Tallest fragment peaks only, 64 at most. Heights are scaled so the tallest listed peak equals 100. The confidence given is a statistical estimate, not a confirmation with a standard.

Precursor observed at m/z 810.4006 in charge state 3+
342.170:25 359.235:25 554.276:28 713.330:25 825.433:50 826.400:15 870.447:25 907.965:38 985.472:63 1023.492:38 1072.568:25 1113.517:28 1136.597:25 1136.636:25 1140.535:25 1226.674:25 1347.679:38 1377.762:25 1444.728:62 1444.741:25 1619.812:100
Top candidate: NNLC[Carbamidomethyl]LPIC[Carbamidomethyl]PPNIESM[Oxidation]EILGTK
Confidence in the match: probable, 90%
Formula: C103H173N27O34S3 | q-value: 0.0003 | Taxon: Mus musculus | Order not shown by the fragments: N1-L5, P6-I7, P10-N11, E13-K21
Assigned peaks:
- b8, 985.472
- b7, 825.433
- y16^2+, 907.965
- y9, 1023.492
- y12, 1347.679
- y10, 1136.597
- y13, 1444.741

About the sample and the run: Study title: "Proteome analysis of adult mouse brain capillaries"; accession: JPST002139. organism=Mus musculus. Recorded for this sample: time: adult. The sample was digested using trypsin. Data were collected on TripleTOF 5600.